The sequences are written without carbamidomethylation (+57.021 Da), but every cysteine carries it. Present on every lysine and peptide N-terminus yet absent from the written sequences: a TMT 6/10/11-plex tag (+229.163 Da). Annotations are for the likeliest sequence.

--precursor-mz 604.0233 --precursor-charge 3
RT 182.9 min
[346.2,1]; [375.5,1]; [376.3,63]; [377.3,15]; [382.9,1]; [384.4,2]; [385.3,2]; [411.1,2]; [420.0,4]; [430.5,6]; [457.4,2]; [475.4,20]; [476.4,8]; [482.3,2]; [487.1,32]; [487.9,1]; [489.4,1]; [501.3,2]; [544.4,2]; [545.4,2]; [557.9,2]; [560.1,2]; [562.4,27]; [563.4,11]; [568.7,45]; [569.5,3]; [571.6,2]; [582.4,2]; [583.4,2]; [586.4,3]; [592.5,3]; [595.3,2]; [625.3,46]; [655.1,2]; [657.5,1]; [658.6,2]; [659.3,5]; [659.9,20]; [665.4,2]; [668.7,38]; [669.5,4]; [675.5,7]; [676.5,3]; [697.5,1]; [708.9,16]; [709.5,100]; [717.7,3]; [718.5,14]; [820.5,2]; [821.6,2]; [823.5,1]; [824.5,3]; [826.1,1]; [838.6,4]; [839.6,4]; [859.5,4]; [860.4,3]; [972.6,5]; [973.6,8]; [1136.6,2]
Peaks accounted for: y1 +K 376.3, y2 +V 475.4, y3 +S 562.4, y4 +L 675.5, y5 +Y 838.6, y5++ 420.0, b4 586.4, b6 +CL 859.5, b6++ 430.5, b7 +I 972.6, b7++ 487.1, b8++ +Y 568.7, b9++ +L 625.3, b10++ +S 668.7, y3-H2O 544.4, b11-H2O++ 708.9, y1 isotope 377.3, y3 isotope 563.4, y4 isotope 676.5
Suggested sequence: VADACLIYLSVK 0.99
Elemental formula: C77[13C]8H142N16[15N]2O22S
Matched intensity: 61%
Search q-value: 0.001
Protein match: TELO2-interacting protein 1 homolog (TTI1, O43156)
Order not shown by the fragments: V1-A4, C5-L6

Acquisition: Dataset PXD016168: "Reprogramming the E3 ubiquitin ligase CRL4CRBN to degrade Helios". The biological source of the sample is Homo sapiens. The sample: run type: fraction series; strain: Jurkat; material: cells; health: T-cell acute lymphoblastic leukemia cell line; time: 4 hours; tmt channels: vehicle (DMSO) x3, ALV1 1 µM, ALV2 1 µM; fraction: 22. Proteins were subjected to digestion with trypsin. Fragmentation was carried out by CID, with Orbitrap Fusion Lumos as the instrument. Low-resolution MS/MS; allow 0.5 m/z on fragment masses.